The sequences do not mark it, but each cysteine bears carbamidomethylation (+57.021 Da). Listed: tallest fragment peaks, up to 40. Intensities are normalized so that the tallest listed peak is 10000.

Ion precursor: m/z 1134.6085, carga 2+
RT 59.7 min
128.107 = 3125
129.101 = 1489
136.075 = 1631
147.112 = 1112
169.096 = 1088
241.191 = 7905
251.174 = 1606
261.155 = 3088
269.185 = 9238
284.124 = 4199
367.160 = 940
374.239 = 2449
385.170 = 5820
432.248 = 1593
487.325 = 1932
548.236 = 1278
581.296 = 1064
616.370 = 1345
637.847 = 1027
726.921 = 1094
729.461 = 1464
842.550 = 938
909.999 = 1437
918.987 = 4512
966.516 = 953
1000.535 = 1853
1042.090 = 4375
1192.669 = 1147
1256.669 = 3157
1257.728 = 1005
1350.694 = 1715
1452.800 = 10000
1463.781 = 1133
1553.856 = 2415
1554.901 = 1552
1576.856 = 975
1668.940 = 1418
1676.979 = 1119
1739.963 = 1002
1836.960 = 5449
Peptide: [Acetyl]-LLYPADTPVGNDQLLEILNK
Reliability: firm, 99%
Lower-ranked matches: none close
PTMs: acetylation on the N-terminus
Precursor error: -1.1 ppm
Cleavages seen: 12 of 19
From protein: Periostin (POSTN, Q15063)
Position in protein: 627-646
Observed mass: 2267.202 Da
Fragment assignments:
- 147.112: y1
- 261.155: y2
- 374.239: y3
- 487.325: y4
- 616.370: y5
- 729.461: y6
- 842.550: y7
- 1256.669: y11
- 1452.800: y13
- 726.921: y13++
- 1553.856: y14
- 1836.960: y17
- 918.987: y17++
- 1000.535: y18++
- 269.185: b2
- 432.248: b3
- 129.101: y1-H2O
- 909.999: y17-H2O++
- 251.174: b2-H2O
- 128.107: a1
- 241.191: a2
- 169.096: internal-PA
- 284.124: internal-PAD
- 385.170: internal-PADT
- 581.296: internal-PADTPV
- 136.075: imm Y

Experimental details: Biological source: Homo sapiens. For digestion, trypsin was used. MS/MS fragmentation: HCD.